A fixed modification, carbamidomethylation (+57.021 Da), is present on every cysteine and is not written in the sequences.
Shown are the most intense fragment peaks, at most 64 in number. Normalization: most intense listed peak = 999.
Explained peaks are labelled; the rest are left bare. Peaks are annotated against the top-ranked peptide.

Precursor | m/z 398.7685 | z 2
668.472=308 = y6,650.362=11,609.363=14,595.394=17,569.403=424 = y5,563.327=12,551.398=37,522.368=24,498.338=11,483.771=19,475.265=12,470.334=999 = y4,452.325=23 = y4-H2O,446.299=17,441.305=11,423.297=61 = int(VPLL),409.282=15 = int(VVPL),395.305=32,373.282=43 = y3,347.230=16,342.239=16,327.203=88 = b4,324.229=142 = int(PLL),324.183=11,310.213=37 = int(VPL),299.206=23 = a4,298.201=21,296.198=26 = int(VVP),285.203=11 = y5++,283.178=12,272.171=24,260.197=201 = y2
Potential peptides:
1. GAVVPLLK - very strong
Molecular formula: C38H69N9O9
Theoretical neutral mass: 795.5218 Da
Matched intensity: 88%
Cleavages seen: 5 of 7
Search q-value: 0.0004
Neutral mass: 795.522 Da
Order not fixed by the main ion series: G1-A2, L7-K8
Likely interfering peptide: FKAQIYVLSK, charge 3, m/z 399.57; its peaks: y3 (347.23); y4 (446.30); b4 (475.27); y5 (609.36)

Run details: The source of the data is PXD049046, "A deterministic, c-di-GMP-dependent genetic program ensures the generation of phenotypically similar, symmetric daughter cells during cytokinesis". Sampled organism(s): Myxococcus xanthus. Recorded for this sample: material: cells; treatment: biotin 100 µM and cephalexin 35 µg/ml; time: 4 h; medium: 1% CTT liquid medium; extract: streptavidin enrichment of biotinylated proteins, on-bead tryptic digest. The protein sample was treated with trypsin for digestion. Instrument used: Orbitrap Exploris 480. Fragmentation used: HCD.